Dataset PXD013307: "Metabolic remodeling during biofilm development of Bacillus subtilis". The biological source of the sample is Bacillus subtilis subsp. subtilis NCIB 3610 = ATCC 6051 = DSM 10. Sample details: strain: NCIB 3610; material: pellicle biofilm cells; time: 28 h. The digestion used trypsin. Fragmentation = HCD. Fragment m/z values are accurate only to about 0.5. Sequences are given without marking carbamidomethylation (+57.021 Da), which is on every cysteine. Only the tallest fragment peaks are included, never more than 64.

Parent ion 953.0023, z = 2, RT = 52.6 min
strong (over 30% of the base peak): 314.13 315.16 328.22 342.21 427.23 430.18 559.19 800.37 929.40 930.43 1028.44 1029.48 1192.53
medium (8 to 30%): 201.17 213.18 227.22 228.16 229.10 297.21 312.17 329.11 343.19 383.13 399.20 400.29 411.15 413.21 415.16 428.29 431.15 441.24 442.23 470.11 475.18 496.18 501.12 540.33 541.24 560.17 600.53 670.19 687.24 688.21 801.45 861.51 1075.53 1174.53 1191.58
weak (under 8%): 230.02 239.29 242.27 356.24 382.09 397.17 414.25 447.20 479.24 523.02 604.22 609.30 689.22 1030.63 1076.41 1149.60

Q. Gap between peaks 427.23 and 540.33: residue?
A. With a residue mass of 113.08, leucine or isoleucine (L/I) matches the gap of 113.10.

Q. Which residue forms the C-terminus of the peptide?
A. Arginine (R).

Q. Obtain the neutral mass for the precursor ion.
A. Take the m/z, subtract 1.00728, multiply what remains by 2, and you get 1903.990 Da.

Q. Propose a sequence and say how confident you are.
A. VVDLLSSYVELQEPASR (confident)

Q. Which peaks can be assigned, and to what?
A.
314.13  b3
399.20  a4
413.21  y4-NH3
427.23  b4
428.29  b4 M+1
430.18  y4
431.15  y4 M+1
540.33  b5
559.19  y5
609.30  b6-H2O
670.19  y6-NH3
687.24  y6
688.21  y6 M+1
800.37  y7
801.45  y7 M+1
929.40  y8
1028.44  y9
1174.53  y10-NH3
1191.58  y10

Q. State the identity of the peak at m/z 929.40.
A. m/z 929.40 = y8; the last 8 residues (ELQEPASR), charge 1+.

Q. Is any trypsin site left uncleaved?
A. No.